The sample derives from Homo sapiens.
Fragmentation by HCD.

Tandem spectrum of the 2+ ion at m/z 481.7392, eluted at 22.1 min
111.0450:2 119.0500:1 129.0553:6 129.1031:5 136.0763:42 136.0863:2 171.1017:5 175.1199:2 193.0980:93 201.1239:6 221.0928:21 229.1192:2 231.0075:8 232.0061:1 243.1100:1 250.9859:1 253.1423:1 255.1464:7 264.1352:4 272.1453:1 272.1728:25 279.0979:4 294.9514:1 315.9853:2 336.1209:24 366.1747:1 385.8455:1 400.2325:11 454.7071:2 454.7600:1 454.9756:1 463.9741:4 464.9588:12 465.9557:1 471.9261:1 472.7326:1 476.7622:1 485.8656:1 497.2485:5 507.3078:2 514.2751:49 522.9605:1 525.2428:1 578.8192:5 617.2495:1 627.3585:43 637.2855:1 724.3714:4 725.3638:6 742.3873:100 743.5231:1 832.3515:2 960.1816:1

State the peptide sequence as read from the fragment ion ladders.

The precursor at m/z 481.7392, charge 2+, has a neutral mass of 961.464 Da.

y ladder (C-terminus first), start = water + proton (19.018):
y1 175.1199: +156.1021 = R
y2 272.1728: +97.0529 = P
y3 400.2325: +128.0597 = Q
y4 514.2751: +114.0426 = N
y5 627.3585: +113.0834 = L/I
y6 742.3873: +115.0288 = D
Interval from the last y ion to the full peptide (MH+): 220.08 = a gap that could be G + Y

Take a proton (1.007) as the start and read the b series from the N-terminus:
b2 221.0928: +220.0855 = a gap that could be G + Y
b3 336.1209: +115.0281 = D

Putting the steps together: [220.0855 Da]DLNQPR. This is not a full sequence. Mass does not tell L from I, so L stands for either.

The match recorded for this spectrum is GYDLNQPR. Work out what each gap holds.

220.0855 Da is GY, whose residues add up to 220.085.
Whole peptide: calculated 961.462 Da, measured 961.464.

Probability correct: 0.99
Labelled peaks:
- imm(Y), 136.0763
- y(1), 175.1199
- a(2), 193.0980
- internal DL-CO, 201.1239
- b(2), 221.0928
- internal DL, 229.1192
- internal NQ, 243.1100
- y(2)-NH3, 255.1464
- y(2), 272.1728
- internal YD, 279.0979
- b(3), 336.1209
- y(3), 400.2325
- prec-H2O++, 472.7326
- y(4)-NH3, 497.2485
- y(4), 514.2751
- y(5), 627.3585
- y(6)-H2O, 724.3714
- y(6)-NH3, 725.3638
- y(6), 742.3873